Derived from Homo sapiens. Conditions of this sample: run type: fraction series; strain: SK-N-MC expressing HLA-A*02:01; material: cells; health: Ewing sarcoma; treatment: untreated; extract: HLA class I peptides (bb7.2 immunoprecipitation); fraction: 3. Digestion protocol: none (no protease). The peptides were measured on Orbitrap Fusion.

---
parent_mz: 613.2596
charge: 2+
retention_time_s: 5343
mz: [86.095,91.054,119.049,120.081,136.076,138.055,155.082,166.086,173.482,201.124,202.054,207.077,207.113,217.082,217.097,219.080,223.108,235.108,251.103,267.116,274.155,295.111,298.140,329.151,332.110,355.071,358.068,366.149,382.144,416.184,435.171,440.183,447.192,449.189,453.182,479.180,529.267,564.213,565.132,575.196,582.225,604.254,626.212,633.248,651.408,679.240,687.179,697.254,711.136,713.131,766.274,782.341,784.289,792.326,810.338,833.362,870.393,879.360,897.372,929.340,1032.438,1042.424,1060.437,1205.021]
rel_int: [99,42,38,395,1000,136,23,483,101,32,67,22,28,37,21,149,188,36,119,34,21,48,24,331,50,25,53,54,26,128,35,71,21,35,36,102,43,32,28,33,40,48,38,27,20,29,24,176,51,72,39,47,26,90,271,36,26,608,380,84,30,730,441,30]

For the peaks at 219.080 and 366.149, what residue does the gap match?
The difference is 147.069, which corresponds to phenylalanine (F), residue mass 147.068.

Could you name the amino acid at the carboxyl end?
Phenylalanine, F.

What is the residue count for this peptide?
Number of residues: 10.

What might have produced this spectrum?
{"AM[Oxidation]FSEDISYF": "99%"}

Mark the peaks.
86.095 [immonium L/I] | 120.081 [immonium F] | 136.076 [immonium Y] | 155.082 [b2-CH4SO+] | 166.086 [y1+] | 201.124 [internal-IS] | 207.113 [internal-FS-CO] | 217.082 [internal-SE] | 217.097 [internal-FS-H2O] | 219.080 [b2+] | 223.108 [internal-SY-CO] | 235.108 [internal-FS] | 251.103 [internal-SY] | 267.116 [internal-M[Oxidation]F-CO] | 295.111 [internal-M[Oxidation]F] | 329.151 [y2+] | 332.110 [internal-SED] | 366.149 [b3+] | 382.144 [internal-M[Oxidation]FS] | 416.184 [y3+] | 435.171 [b4-H2O+] | 453.182 [b4+] | 479.180 [internal-FSED] | 529.267 [y4+] | 564.213 [b5-H2O+] | 582.225 [b5+] | 604.254 [precursor-H2O++] | 679.240 [b6-H2O+] | 697.254 [b6+] | 782.341 [a7+] | 792.326 [b7-H2O+] | 810.338 [b7+] | 879.360 [b8-H2O+] | 897.372 [b8+] | 1032.438 [a9+] | 1042.424 [b9-H2O+] | 1060.437 [b9+]

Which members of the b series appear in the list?
b2, b3, b4, b5, b6, b7, b8 and b9.

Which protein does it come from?
E3 ubiquitin-protein ligase UBR5 (UBR5, O95071), residues 269 to 278.